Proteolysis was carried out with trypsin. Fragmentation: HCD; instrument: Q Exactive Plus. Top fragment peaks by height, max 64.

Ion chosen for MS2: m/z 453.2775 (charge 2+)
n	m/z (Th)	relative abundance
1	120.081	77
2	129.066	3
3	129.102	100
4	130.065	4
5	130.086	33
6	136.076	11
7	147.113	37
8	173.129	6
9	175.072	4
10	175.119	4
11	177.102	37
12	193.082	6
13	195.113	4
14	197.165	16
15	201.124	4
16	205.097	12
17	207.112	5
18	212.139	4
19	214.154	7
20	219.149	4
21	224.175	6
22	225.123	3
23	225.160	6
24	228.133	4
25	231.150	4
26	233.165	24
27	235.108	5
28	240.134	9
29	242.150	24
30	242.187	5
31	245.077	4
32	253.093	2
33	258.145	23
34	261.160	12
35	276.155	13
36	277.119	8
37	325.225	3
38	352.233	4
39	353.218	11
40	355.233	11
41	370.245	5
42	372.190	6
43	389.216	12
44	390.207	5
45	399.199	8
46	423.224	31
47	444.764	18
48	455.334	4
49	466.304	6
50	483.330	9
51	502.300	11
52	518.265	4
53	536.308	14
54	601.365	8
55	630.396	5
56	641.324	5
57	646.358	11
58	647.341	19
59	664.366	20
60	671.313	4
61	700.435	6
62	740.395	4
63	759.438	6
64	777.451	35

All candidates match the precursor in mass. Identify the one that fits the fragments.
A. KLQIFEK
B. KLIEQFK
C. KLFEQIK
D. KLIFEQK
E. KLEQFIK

Answer: A
b and y ions matched to peaks: 11 for A, 5 for B, 6 for C, 5 for D and 6 for E.

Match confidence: 0.99
Identified fragments: imm. F = 120.081; y(1)-H2O = 129.102; y(1)-NH3 = 130.086; y(1) = 147.113; int LQ-CO = 214.154; b(2)-H2O = 224.175; b(2)-NH3 = 225.160; b(4)-H2O^2+ = 233.165; int LQ = 242.150; b(2) = 242.187; y(2)-H2O = 258.145; int IF = 261.160; y(2) = 276.155; int FE = 277.119; b(3)-H2O = 352.233; b(3)-NH3 = 353.218; int LQI = 355.233; b(3) = 370.245; int QIF = 389.216; y(3) = 423.224; precursor-NH3^2+ = 444.764; a(4) = 455.334; b(4)-NH3 = 466.304; b(4) = 483.330; int LQIF = 502.300; int QIFE = 518.265; y(4) = 536.308; b(5) = 630.396; y(5)-H2O = 646.358; y(5)-NH3 = 647.341; y(5) = 664.366; b(6) = 759.438; y(6) = 777.451